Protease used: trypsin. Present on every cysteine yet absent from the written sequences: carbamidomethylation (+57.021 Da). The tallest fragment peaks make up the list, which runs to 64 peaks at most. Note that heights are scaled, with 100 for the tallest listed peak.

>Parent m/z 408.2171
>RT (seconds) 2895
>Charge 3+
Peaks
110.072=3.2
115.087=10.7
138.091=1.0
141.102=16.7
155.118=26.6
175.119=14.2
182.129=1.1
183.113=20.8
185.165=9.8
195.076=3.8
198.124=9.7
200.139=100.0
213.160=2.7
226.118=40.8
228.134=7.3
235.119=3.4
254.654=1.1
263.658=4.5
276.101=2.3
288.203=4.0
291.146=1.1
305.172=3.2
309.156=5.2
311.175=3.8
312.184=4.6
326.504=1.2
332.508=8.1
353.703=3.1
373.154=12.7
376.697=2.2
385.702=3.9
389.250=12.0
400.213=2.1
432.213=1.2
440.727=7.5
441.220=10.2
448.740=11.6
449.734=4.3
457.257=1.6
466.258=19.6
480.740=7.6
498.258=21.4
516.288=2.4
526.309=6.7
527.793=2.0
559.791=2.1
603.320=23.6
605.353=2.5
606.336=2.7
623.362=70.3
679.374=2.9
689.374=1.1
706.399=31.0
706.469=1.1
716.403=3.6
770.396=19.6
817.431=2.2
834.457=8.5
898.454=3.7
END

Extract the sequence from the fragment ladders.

Precursor neutral mass is 1221.629 Da (m/z 408.2171, charge state 3+).

We read the y series from the C-terminus, starting from water plus a proton (19.018):
y1 175.119: +156.101 = R
y2 288.203: +113.084 = L/I
y3 389.250: +101.047 = T
y4 526.309: +137.059 = H
y5 623.362: +97.053 = P
y6 770.396: +147.034 = M(+15.99)
y7 898.454: +128.058 = Q
Final y -> MH+: 324.18 = a gap (residues unknown)

So far the sequence reads [324.18 Da]QM(ox)PHTLR, with masses in place of the unread parts. Each L may be isoleucine.

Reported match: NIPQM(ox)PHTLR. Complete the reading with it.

324.18: NIP, 324.180 by calculation
Calculated mass 1221.629 Da; observed 1221.629 Da.

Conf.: 0.99
Fragment matches:
imm. H 110.072
y1 175.119
internal-PQ-CO 198.124
a2 200.139
internal-PQ 226.118
b2 228.134
internal-PH 235.119
y4-H2O++ 254.654
y4++ 263.658
internal-QM(ox) 276.101
y2 288.203
y5++ 312.184
y8+++ 332.508
y6-CH4SO++ 353.703
internal-PQM(ox) 373.154
y6-H2O++ 376.697
y6++ 385.702
y3 389.250
y7-H2O++ 440.727
y7-NH3++ 441.220
y7++ 449.734
y8-CH4SO++ 466.258
y8++ 498.258
y4 526.309
y5-H2O 605.353
y5-NH3 606.336
y5 623.362
y6-CH4SO 706.399
y6 770.396
y7-CH4SO 834.457
y7 898.454